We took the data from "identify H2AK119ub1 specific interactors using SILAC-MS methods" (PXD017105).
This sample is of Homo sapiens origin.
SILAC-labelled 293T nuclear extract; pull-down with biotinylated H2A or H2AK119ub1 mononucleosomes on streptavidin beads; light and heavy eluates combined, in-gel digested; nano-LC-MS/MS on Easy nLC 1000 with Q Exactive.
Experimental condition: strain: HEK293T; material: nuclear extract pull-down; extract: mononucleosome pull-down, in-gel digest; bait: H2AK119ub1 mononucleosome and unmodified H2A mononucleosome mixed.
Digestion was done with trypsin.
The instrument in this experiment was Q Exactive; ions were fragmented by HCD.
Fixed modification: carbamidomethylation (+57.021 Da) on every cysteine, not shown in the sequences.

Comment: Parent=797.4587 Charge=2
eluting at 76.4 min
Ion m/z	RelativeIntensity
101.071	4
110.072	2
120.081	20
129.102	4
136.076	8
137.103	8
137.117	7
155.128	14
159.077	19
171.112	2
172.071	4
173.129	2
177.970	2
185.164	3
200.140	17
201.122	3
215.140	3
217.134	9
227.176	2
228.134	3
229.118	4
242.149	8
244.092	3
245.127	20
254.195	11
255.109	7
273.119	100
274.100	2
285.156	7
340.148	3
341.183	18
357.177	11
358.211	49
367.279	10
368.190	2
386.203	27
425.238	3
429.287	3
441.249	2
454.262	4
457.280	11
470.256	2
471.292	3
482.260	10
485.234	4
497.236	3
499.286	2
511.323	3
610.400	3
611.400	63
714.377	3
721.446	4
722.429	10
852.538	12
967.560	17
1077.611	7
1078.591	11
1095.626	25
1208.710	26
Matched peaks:
y1: 155.128
y2: 254.195
y3: 367.279
y5: 611.400
y7: 852.538
y9: 1095.626
y10: 1208.710
b2: 159.077
b3: 273.119
b4: 386.203
b5: 499.286
y1-H2O: 137.117
y6-NH3: 722.429
y9-H2O: 1077.611
y9-NH3: 1078.591
b3-H2O: 255.109
b4-H2O: 368.190
b5-NH3: 482.260
a3: 245.127
a4: 358.211
a5: 471.292
int. GN: 172.071
int. NI-CO: 200.140
int. DL-CO: 201.122
int. IL: 227.176
int. NI: 228.134
int. DL: 229.118
int. LQ: 242.149
int. QD: 244.092
int. GNI: 285.156
int. LQD: 357.177
int. PFLV: 457.280
int. QDLQ: 485.234
Q immonium: 101.071
F immonium: 120.081
Shortlist:
#1 TGNILQDLQPFLVK[Label:13C(6)15N(2)] (secure)
Modifications: a heavy SILAC label on K14 | Formula: C67[13C]6H120N16[15N]2O21 | Calculated mass: 1592.9017 Da | Mass error: +0.7 ppm | Explained intensity: 83% | Backbone bonds with an ion: 9 of 13 | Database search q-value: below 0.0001 | Organism: Homo sapiens